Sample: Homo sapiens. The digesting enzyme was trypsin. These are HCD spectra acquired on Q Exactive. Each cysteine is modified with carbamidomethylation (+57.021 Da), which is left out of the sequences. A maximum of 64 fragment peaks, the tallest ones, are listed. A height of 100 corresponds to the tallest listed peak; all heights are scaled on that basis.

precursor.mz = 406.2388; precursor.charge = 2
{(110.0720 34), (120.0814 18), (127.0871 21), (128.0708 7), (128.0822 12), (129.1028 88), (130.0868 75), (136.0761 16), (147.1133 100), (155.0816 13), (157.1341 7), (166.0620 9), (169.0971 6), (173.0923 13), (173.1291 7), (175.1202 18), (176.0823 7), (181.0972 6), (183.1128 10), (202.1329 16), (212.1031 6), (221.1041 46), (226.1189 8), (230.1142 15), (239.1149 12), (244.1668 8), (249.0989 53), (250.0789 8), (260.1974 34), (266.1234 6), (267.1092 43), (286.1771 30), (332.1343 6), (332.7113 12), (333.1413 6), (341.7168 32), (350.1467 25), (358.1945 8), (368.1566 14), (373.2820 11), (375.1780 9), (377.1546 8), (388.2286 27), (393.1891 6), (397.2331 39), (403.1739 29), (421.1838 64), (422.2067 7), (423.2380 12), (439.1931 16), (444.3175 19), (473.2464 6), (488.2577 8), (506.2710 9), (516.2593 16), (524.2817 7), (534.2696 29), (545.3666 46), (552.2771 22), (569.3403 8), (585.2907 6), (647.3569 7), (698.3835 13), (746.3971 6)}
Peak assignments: 147.1133 is y1 +K; 260.1974 is y2 +L; 373.2820 is y3 +L; 444.3175 is y4 +A; 545.3666 is y5 +T; 341.7168 is y6++ +H; 267.1092 is b2 +EH; 368.1566 is b3 +T; 439.1931 is b4 +A; 552.2771 is b5 +L; 129.1028 is y1-H2O; 130.0868 is y1-NH3; 332.7113 is y6-H2O++; 249.0989 is b2-H2O; 350.1467 is b3-H2O; 421.1838 is b4-H2O; 534.2696 is b5-H2O; 647.3569 is b6-H2O; 239.1149 is a2; 524.2817 is a5; 397.2331 is prec-H2O++; 155.0816 is internal TA-H2O; 173.0923 is internal TA; 286.1771 is internal TAL; 423.2380 is internal HTAL; 110.0720 is imm(H)
Proposed sequence: EHTALLK
Match confidence: very strong
Mods: none
Elemental formula: C36H62N10O11
Theoretical neutral mass: 810.4600 Da
Error: +3.8 ppm
Intensity explained: 66%
Cleavages seen: 6 of 6
Species: Homo sapiens
Measured neutral mass: 810.463 Da